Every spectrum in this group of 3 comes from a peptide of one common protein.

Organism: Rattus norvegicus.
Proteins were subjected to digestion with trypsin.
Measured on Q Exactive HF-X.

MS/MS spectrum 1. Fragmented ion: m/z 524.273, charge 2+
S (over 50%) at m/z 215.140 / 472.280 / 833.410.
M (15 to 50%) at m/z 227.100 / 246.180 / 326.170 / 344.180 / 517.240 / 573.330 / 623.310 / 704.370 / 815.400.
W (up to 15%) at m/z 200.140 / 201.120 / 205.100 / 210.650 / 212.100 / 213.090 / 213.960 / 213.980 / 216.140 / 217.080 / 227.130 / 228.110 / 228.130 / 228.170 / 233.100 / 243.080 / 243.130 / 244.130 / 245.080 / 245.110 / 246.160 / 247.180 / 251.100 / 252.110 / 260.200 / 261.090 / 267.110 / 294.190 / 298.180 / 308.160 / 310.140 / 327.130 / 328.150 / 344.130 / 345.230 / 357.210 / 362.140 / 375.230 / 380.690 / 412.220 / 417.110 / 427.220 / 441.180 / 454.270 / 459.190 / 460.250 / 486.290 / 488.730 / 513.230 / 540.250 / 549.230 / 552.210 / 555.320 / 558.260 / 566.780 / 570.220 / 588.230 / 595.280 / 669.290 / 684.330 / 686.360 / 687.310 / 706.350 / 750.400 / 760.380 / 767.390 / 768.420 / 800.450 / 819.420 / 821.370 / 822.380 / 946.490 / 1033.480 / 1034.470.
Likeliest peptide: TLEMTPEVK
Confidence in the match: 0.99
Peak annotations: 215.14 [b(2)] | 228.13 [y(4)-NH3^2+] | 228.17 [y(2)-H2O] | 243.08 [int EM-H2O] | 246.18 [y(2)] | 261.09 [int EM] | 310.14 [int TPE-H2O] | 326.17 [b(3)-H2O] | 328.15 [int TPE] | 344.13 [int EMT-H2O] | 344.18 [b(3)] | 357.21 [y(3)-H2O] | 362.14 [int EMT] | 375.23 [y(3)] | 427.22 [int TPEV] | 454.27 [y(4)-H2O] | 459.19 [int EMTP] | 472.28 [y(4)] | 555.32 [y(5)-H2O] | 558.26 [b(5)-H2O] | 573.33 [y(5)] | 686.36 [y(6)-H2O] | 704.37 [y(6)] | 815.40 [y(7)-H2O] | 833.41 [y(7)] | 946.49 [y(8)]

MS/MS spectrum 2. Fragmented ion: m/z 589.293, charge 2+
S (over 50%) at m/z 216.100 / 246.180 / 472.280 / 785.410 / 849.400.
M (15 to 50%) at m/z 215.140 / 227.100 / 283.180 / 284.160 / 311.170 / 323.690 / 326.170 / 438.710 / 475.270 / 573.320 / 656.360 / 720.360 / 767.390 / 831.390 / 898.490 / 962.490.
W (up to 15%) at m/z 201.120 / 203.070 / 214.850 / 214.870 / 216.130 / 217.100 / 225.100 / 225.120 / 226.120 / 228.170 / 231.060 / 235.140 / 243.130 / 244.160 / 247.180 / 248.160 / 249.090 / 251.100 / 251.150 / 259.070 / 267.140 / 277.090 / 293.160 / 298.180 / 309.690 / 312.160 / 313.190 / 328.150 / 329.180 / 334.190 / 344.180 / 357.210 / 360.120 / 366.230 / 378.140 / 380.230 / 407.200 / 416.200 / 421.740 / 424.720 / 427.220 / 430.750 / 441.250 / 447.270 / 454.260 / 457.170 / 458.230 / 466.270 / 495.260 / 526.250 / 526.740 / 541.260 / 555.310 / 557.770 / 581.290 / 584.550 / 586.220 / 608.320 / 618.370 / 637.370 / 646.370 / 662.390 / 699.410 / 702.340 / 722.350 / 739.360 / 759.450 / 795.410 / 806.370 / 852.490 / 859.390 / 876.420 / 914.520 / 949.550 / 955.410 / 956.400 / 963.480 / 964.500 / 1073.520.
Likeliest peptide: NTLEM[Oxidation]TPEVK
Confidence in the match: 0.99
Peak annotations: 216.10 [b(2)] | 228.17 [y(2)-H2O] | 246.18 [y(2)] | 311.17 [b(3)-H2O] | 312.16 [b(3)-NH3] | 326.17 [int PEV] | 328.15 [int TPE] | 329.18 [b(3)] | 344.18 [int TLE] | 357.21 [y(3)-H2O] | 416.20 [y(7)-H2O^2+] | 427.22 [int TPEV] | 454.26 [y(4)-H2O] | 458.23 [b(4)] | 472.28 [y(4)] | 541.26 [b(5)-CH4SO] | 555.31 [y(5)-H2O] | 573.32 [y(5)] | 656.36 [y(6)-CH4SO] | 702.34 [y(6)-H2O] | 720.36 [y(6)] | 739.36 [b(7)-CH4SO] | 785.41 [y(7)-CH4SO] | 831.39 [y(7)-H2O] | 849.40 [y(7)] | 898.49 [y(8)-CH4SO] | 962.49 [y(8)]

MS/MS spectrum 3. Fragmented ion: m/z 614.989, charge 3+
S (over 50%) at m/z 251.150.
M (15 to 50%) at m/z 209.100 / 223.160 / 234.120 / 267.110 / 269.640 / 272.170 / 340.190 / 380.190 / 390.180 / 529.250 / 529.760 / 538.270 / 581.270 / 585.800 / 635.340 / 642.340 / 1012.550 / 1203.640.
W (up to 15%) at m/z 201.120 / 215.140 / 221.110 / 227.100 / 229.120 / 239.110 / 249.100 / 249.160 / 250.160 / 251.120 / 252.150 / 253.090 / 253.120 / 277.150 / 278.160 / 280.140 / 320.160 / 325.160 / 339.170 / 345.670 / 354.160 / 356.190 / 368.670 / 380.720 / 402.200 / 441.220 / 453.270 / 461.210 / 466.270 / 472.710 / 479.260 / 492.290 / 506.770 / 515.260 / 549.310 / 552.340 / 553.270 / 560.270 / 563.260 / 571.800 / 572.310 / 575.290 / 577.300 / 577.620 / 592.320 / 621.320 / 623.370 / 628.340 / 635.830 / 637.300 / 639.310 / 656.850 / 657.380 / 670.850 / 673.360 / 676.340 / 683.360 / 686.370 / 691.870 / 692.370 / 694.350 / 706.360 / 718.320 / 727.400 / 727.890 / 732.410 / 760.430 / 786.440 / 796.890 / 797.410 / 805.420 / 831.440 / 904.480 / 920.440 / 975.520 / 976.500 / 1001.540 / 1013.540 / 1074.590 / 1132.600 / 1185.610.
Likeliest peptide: LHEVGGTHPELLVAHAY
Confidence in the match: 0.99
Peak annotations: 251.15 [b(2)] | 253.12 [y(2)] | 280.14 [int AHA] | 380.19 [b(3)] | 390.18 [y(3)] | 453.27 [int PELL] | 461.21 [y(4)] | 479.26 [b(4)] | 506.77 [y(9)^2+] | 529.25 [b(10)^2+] | 552.34 [int PELLV] | 575.29 [b(6)-H2O] | 585.80 [b(11)^2+] | 623.37 [int PELLVA] | 642.34 [b(12)^2+] | 673.36 [y(6)] | 676.34 [b(7)-H2O] | 691.87 [b(13)^2+] | 692.37 [b(13)^2+ 13C] | 694.35 [b(7)] | 727.40 [b(14)^2+] | 786.44 [y(7)] | 831.44 [b(16)^2+] | 1012.55 [y(9)]

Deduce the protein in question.
Heme oxygenase 1 (Hmox1, P06762).

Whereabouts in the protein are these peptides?
LHEVGGTHPELLVAHAY (118-134), NTLEMTPEVK (187-196), TLEMTPEVK (188-196).

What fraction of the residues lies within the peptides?
The protein has 289 residues and they cover 27 of them (9%).